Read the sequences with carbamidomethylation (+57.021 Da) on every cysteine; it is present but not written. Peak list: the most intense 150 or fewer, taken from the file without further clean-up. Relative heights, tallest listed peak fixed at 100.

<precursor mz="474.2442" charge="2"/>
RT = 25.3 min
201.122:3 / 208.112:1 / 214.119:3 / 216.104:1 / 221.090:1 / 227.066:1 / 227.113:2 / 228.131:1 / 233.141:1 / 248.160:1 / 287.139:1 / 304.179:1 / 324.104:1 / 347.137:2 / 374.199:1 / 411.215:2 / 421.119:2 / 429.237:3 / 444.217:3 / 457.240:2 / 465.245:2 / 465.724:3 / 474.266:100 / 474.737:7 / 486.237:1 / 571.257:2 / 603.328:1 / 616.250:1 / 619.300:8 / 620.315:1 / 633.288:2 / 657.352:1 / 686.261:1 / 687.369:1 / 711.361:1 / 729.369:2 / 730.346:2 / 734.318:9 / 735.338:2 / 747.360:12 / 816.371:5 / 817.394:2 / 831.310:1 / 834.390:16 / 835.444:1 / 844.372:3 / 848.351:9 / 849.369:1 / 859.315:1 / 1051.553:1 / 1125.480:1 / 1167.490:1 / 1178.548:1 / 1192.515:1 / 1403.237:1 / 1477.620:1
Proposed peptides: {"LSQSRDEL": "95%"}
Chemical formula: C38H66N12O16
Calculated monoisotopic mass: 946.4720 Da
Intensity explained: 20%
Stretches of unproven order: S4-E7
Ion assignments: y5 619.300, y6 +Q 747.360, y7 +S 834.390, b2 +LS 201.122, b7 816.371, prec-NH3++ 465.724

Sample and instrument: Sample source (organism): Oncorhynchus mykiss. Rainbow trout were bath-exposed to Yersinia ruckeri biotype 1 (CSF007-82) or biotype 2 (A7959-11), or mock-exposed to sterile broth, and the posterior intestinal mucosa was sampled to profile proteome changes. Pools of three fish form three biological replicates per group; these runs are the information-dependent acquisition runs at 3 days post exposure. The sample: material: posterior intestinal mucosa; treatment: mock exposure (sterile tryptic soya broth); time: 3 days post exposure; extract: FASP tryptic digest. The sample was digested using trypsin. Run on TripleTOF 5600.